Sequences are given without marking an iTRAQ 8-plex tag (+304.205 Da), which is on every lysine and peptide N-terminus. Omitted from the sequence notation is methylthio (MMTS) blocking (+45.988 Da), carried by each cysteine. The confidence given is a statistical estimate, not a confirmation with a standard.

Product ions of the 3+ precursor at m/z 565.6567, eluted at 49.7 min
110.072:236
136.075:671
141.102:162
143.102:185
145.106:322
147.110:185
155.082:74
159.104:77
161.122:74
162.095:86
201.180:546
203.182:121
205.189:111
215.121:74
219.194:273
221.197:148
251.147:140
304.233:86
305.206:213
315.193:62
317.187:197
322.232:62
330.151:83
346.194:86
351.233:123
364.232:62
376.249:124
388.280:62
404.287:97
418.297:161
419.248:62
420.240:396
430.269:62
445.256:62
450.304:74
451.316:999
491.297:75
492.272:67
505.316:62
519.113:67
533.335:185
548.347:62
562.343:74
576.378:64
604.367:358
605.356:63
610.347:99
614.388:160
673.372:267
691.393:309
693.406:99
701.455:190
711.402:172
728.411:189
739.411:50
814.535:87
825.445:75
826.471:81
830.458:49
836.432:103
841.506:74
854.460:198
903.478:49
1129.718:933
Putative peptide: DLASYLNYK
Confidence in the match: very strong, 99%
Molecular formula: C64[13C]14H123N17[15N]2O22
Monoisotopic mass: 1693.9500 Da
Precursor error: -1.0 ppm
Explained intensity: 36%
Bonds covered: 7 of 8
Source protein: Transmembrane protein 214 (TMEM214, Q6NUQ4)
Residues: 144-152
Taxon: Homo sapiens
Order taken from the database: L2-A3
What each peak is: y1 at 451.316, y2 at 614.388, y3 at 728.411, y4 at 841.506, b1 at 420.240, b3 at 604.367, b4 at 691.393, b5 at 854.460, y3-NH3 at 711.402, b4-H2O at 673.372, b5-H2O at 836.432, Imm-Y at 136.075

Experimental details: This sample is of Homo sapiens origin. Experimental condition: strain: Calu-3; material: cells. Protease: trypsin. The instrument was TripleTOF 5600.